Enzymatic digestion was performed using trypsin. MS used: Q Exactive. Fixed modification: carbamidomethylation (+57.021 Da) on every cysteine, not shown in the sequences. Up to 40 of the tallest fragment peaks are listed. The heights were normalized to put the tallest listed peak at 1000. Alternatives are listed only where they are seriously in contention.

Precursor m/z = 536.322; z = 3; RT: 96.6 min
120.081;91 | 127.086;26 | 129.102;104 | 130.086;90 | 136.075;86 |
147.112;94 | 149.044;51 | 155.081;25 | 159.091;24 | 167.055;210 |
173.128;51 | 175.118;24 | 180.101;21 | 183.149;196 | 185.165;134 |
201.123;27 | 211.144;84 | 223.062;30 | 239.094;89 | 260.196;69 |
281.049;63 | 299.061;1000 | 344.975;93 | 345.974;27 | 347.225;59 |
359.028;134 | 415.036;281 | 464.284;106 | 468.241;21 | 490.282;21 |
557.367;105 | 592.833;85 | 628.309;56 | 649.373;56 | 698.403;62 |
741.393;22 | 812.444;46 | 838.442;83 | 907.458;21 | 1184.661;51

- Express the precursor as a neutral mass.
  1605.944 Da; that is (m/z − 1.00728) times 3.

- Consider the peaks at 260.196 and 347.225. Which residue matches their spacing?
  The spacing comes out at 87.029. That corresponds to serine (S), residue mass 87.032.

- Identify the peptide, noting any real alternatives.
  VLPIAADVRDPLSIK
Match confidence: firm

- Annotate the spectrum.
  185.165: a2, 464.284: y8²⁺, 557.367: y5, 129.102: y1-H2O, 147.112: y1, 130.086: y1-NH3, 592.833: y11²⁺, 260.196: y2, 347.225: y3, 649.373: y12²⁺, 1184.661: y11, 468.241: int PIAAD

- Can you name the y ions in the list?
  y1, y2, y3, y5, y8, y11 and y12.

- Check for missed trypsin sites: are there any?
  1 skipped, after R9.